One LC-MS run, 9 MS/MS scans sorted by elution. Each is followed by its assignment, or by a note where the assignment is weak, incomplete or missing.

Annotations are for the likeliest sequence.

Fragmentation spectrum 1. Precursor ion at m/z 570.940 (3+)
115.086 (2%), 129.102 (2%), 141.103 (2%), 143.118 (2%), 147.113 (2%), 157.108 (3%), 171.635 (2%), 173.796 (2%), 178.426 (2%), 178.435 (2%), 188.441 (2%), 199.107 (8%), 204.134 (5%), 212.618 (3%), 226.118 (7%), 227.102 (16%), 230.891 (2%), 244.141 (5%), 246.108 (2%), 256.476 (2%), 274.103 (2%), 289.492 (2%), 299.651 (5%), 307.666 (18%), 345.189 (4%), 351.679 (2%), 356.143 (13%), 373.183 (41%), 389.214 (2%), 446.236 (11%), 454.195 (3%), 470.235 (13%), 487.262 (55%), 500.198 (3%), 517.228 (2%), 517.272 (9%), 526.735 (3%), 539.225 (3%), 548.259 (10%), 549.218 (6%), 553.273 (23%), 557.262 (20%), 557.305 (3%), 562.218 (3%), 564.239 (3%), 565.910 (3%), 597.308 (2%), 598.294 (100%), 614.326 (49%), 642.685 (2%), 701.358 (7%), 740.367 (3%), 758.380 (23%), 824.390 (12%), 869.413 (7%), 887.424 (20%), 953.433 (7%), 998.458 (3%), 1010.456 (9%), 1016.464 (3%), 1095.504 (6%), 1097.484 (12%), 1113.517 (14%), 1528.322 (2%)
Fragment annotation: -
Possible sequences: no reliable match

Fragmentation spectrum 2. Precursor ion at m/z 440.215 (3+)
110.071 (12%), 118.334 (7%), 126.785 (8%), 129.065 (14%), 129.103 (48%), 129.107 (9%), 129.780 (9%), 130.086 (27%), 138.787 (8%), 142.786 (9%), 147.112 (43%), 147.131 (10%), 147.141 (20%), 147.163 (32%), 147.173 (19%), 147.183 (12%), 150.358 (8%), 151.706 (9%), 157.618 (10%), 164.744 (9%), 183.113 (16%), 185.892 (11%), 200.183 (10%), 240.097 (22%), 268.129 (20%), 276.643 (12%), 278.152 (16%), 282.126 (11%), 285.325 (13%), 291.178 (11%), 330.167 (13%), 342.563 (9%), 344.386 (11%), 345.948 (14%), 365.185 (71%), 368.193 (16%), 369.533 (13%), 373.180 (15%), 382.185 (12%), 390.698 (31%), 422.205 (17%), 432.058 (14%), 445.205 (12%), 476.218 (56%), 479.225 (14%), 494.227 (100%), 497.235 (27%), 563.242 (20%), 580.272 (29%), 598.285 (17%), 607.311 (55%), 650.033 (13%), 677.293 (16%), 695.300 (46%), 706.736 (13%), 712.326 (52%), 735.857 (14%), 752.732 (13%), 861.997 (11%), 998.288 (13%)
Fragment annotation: 129.103 y(1)-H2O, 130.086 y(1)-NH3, 147.112 y(1), 240.097 b(2), 278.152 y(2), 330.167 int. IES, 365.185 y(3), 368.193 b(3), 476.218 y(4)-H2O, 479.225 b(4)-H2O, 494.227 y(4), 497.235 b(4), 580.272 b(5)-H2O, 598.285 b(5), 607.311 y(5), 695.300 b(6)-NH3, 712.326 b(6)
Possible sequences:
- [Glu->pyro-Glu]-EQKETNIESMK	possible, 60%
- something unlisted	possible, 40%

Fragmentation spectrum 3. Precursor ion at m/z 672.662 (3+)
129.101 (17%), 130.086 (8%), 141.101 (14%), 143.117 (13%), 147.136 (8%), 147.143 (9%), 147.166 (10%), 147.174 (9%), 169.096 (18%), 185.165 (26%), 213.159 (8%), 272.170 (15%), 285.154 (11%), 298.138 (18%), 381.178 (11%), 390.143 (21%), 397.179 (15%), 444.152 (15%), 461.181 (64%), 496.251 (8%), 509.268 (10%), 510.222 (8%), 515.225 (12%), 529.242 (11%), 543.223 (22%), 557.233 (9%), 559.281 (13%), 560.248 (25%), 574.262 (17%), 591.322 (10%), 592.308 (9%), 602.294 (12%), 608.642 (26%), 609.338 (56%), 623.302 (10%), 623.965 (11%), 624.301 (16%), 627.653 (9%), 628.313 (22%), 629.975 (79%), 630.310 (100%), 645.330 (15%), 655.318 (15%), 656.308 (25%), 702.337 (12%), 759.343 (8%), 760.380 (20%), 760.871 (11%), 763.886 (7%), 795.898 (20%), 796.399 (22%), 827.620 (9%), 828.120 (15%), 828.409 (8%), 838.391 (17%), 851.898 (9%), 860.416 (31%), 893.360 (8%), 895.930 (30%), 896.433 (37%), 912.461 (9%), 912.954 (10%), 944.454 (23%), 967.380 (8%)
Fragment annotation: 129.101 y(1)-H2O, 130.086 y(1)-NH3, 381.178 y(3), 510.222 y(4), 623.302 y(5), 629.975 y(17)³⁺, 630.310 y(17)³⁺ M+1, 760.380 y(13)²⁺, 795.898 y(14)²⁺, 796.399 y(14)²⁺ M+1, 828.409 y(15)-CH4SO²⁺, 838.391 y(7), 851.898 y(15)-NH3²⁺, 860.416 y(15)²⁺, 895.930 y(16)²⁺, 896.433 y(16)²⁺ M+1, 912.461 y(17)-CH4SO²⁺, 944.454 y(17)²⁺
Possible sequences:
- GAPAEAGKEQKE[Dehydrated]TNIESM[Oxidation]K	possible, 40%
- GAPAEAGKE[Dehydrated]QKETNIESM[Oxidation]K	possible, 40%
- something unlisted	unlikely, 20%

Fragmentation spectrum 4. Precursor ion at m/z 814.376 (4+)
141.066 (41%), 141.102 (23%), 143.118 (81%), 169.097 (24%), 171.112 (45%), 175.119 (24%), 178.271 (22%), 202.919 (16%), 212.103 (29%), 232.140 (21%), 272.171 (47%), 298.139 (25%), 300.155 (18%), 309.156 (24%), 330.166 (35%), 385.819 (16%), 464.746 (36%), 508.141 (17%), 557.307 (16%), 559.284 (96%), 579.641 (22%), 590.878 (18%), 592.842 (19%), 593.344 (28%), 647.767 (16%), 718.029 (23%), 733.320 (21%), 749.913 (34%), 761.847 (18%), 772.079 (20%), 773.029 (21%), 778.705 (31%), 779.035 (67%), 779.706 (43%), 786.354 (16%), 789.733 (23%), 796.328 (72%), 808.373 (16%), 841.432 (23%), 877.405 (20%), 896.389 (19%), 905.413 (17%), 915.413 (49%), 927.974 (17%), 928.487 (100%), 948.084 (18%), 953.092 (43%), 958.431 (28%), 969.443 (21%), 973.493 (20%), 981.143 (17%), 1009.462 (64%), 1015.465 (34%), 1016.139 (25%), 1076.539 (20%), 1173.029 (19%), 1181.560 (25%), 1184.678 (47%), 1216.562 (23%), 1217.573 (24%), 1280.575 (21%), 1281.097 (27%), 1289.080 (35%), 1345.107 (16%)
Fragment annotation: 141.066 b(2), 175.119 y(1), 212.103 b(3), 232.140 y(2), 309.156 b(4), 808.373 y(14)-H2O²⁺, 1009.462 y(18)²⁺, 1216.562 y(22)²⁺, 1345.107 y(25)²⁺
Possible sequences:
- [Delta:H(2)C(2)]-GGAPAEGEGAAETLPEASRAVENGC[Carbamidomethyl]C[Carbamidomethyl]TPKEGR	possible, 40%
- something unlisted	possible, 60%

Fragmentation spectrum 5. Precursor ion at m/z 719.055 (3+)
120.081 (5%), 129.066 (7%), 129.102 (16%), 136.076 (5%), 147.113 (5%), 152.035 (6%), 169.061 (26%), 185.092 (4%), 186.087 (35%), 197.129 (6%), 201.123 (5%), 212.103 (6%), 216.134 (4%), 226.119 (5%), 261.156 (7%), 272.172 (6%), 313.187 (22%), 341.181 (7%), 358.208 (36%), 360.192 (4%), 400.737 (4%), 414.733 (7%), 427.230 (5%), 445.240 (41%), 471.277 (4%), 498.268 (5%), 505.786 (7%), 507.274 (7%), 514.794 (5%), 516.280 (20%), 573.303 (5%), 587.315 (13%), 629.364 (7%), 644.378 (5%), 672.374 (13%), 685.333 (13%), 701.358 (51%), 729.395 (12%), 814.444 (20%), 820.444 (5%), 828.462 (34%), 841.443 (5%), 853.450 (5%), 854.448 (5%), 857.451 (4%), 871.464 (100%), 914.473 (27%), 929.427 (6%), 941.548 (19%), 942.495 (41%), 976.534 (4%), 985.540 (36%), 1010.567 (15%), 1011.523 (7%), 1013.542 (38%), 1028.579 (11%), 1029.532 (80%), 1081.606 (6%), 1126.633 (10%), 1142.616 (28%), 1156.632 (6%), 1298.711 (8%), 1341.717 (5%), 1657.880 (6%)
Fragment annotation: 120.081 immonium F, 129.066 int. AG, 129.102 y(1)-H2O, 147.113 y(1), 169.061 b(2)-NH3, 185.092 int. PS, 186.087 b(2), 201.123 int. LS, 212.103 int. PN, 216.134 int. SK, 226.119 int. QP, 261.156 y(2), 313.187 int. PSK, 341.181 y(3)-NH3, 358.208 y(3), 360.192 int. P[Oxidation]FV, 427.230 y(4)-H2O, 445.240 y(4), 498.268 b(5), 507.274 b(10)²⁺, 516.280 y(5), 573.303 int. PSKP[Oxidation]F, 587.315 y(6), 629.364 int. P[Oxidation]FVGVL, 672.374 int. PSKP[Oxidation]FV, 701.358 y(7), 814.444 y(8), 820.444 b(17)²⁺, 853.450 y(9)-H2O, 854.448 y(9)-H2O M+1, 857.451 b(8), 871.464 y(9), 914.473 b(9), 942.495 y(10), 976.534 y(20)-H2O²⁺, 985.540 y(20)²⁺, 1011.523 y(11)-H2O, 1013.542 b(10), 1029.532 y(11), 1126.633 b(11), 1142.616 y(12), 1298.711 y(14), 1341.717 b(14), 1657.880 y(17)
Possible sequences:
- GQPSKP[Oxidation]FVGVLSAGINAASPNK	possible, 60%
- GQP[Oxidation]SKPFVGVLSAGINAASPNK	unlikely, 15%
- something unlisted	unlikely, 25%

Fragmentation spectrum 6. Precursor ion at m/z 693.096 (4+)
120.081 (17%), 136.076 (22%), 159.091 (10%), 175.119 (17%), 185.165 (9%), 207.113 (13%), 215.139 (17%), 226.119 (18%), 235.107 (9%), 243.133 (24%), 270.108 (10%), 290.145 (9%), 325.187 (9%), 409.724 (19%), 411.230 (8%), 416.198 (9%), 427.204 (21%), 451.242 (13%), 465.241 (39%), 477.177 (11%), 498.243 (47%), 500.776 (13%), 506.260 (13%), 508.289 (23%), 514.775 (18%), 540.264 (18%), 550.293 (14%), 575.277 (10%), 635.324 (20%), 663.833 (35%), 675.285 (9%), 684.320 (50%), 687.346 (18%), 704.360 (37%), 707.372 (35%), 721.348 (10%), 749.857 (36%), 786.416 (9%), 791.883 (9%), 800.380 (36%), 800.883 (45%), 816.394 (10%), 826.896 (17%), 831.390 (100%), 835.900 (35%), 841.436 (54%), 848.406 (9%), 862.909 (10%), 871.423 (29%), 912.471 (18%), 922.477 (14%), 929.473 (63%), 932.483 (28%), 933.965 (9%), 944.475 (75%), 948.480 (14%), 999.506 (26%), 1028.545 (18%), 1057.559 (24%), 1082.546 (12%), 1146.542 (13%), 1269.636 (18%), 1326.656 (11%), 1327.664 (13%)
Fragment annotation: 120.081 immonium F, 159.091 immonium W, 175.119 y(1), 215.139 a(2), 226.119 int. PQ, 243.133 b(2), 270.108 int. DGP, 290.145 y(2), 325.187 int. PQV, 416.198 y(6)²⁺, 427.204 y(3), 465.241 b(7)²⁺, 498.243 y(4), 506.260 b(8)-NH3²⁺, 514.775 b(8)²⁺, 540.264 b(4)-NH3, 550.293 b(9)²⁺, 635.324 y(10)²⁺, 663.833 y(11)²⁺, 684.320 y(5), 704.360 b(5), 721.348 y(12)²⁺, 749.857 y(13)²⁺, 800.380 y(14)²⁺, 800.883 y(14)²⁺ M+1, 826.896 y(15)-H2O²⁺, 831.390 y(6), 835.900 y(15)²⁺, 862.909 y(16)-NH3²⁺, 871.423 y(16)²⁺, 929.473 b(7), 944.475 y(7), 1028.545 b(8), 1057.559 y(8), 1082.546 b(9)-NH3, 1269.636 y(10), 1326.656 y(11), 1327.664 y(11) M+1
Possible sequences:
- LEEK[Carbamidomethyl]FPQVAATGDGPDIIFWAHDR	possible, 50%
- LEE[Carbamidomethyl]KFPQVAATGDGPDIIFWAHDR	unlikely, 20%
- something unlisted	unlikely, 30%

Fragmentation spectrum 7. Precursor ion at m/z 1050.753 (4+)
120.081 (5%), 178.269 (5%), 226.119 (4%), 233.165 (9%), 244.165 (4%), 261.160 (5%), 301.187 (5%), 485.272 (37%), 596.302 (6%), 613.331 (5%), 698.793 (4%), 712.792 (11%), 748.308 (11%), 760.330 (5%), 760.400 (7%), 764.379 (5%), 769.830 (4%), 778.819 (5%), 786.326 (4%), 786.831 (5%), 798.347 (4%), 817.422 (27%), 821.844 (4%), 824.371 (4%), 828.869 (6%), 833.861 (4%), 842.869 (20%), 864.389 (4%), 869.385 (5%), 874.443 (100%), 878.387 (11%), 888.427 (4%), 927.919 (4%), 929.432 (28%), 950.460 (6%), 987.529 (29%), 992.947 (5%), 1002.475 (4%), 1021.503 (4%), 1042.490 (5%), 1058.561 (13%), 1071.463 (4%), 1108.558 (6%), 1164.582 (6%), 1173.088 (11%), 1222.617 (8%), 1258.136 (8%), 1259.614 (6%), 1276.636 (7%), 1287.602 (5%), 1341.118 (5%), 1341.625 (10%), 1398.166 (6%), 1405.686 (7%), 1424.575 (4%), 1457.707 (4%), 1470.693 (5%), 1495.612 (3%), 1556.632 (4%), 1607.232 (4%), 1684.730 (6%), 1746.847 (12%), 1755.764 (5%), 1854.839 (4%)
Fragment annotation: -
Possible sequences: unassigned

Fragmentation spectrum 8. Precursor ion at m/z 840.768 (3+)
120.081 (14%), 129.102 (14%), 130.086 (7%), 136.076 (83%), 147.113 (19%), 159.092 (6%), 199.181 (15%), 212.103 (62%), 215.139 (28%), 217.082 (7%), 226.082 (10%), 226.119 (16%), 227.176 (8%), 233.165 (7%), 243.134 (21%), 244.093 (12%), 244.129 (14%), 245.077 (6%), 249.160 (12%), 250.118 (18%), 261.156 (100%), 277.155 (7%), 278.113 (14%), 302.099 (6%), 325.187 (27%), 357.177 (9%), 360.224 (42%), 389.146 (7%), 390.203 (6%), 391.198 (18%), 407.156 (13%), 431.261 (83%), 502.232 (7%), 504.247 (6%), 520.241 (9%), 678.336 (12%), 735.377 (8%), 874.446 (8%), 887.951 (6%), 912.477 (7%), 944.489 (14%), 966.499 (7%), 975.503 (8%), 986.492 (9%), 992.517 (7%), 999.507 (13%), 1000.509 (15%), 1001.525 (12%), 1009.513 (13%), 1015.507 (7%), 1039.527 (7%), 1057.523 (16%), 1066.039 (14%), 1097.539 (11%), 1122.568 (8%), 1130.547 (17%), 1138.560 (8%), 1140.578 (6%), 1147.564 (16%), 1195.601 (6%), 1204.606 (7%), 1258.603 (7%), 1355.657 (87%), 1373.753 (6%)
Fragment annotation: 120.081 immonium F, 129.102 y(1)-H2O, 130.086 y(1)-NH3, 136.076 immonium Y, 147.113 y(1), 199.181 int. LL-CO, 215.139 a(2), 217.082 int. TD, 226.082 int. EN-H2O, 227.176 int. LL, 243.134 b(2), 244.093 int. EN, 244.129 y(2)-NH3, 245.077 int. DE, 250.118 int. NY-CO, 261.156 y(2), 277.155 b(5)-H2O²⁺, 278.113 int. NY, 302.099 int. DEG, 357.177 int. LEN, 360.224 y(3), 389.146 int. ENY-H2O, 390.203 int. EFL, 391.198 int. NYL, 407.156 int. ENY, 431.261 y(4), 504.247 int. FLEN, 520.241 int. LENY, 966.499 y(17)-H2O²⁺, 975.503 y(17)²⁺, 1057.523 y(10)
Possible sequences:
- ELAKEFLENYLLTDEGLE[Dehydrated]AVNK	unlikely, 10%
- ELAKEFLENYLLTDE[Dehydrated]GLEAVNK	unlikely, 10%
- ELAKEFLENYLLTD[Dehydrated]EGLEAVNK	unlikely, 10%
- ELAKEFLENYLLT[Dehydrated]DEGLEAVNK	unlikely, 5%
- something unlisted	likely, 65%

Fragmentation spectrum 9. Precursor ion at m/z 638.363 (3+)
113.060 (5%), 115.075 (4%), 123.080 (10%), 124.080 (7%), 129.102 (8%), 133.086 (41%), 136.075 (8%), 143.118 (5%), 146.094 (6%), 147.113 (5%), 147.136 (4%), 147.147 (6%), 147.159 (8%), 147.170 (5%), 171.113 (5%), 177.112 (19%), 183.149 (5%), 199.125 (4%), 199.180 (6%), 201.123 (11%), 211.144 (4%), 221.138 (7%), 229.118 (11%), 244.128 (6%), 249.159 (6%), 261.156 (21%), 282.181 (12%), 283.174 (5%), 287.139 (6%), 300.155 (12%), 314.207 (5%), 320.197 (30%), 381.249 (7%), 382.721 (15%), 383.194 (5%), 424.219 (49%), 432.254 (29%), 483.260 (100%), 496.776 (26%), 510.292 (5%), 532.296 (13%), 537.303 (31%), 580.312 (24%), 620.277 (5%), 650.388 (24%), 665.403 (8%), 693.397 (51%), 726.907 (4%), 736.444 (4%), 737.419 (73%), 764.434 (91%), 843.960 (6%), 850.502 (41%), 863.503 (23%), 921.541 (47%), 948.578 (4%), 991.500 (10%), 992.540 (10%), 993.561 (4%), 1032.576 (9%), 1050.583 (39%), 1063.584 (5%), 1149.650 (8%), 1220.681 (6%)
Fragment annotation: -
Possible sequences: unidentified

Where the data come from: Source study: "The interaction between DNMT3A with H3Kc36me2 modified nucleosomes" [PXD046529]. The origin of the sample is Homo sapiens. DNMT3A1(1-427):H3Kc36me2 nucleosome complex cross-linked with EDC/sulfo-NHS, high-MW SDS-PAGE bands excised, trypsin digested, StageTip desalted; EASY-Spray 50 cm C18 nanoLC, Orbitrap Fusion Lumos, DDA, HCD, high/high acquisition. Sample conditions: material: recombinant DNMT3A1 (1-427) in complex with H3Kc36me2 nucleosomes; treatment: EDC/sulfo-NHS cross-linking; extract: gel bands above DNMT3A1 1-427, tryptic digest. The protease used was trypsin. MS used: Orbitrap Fusion Lumos.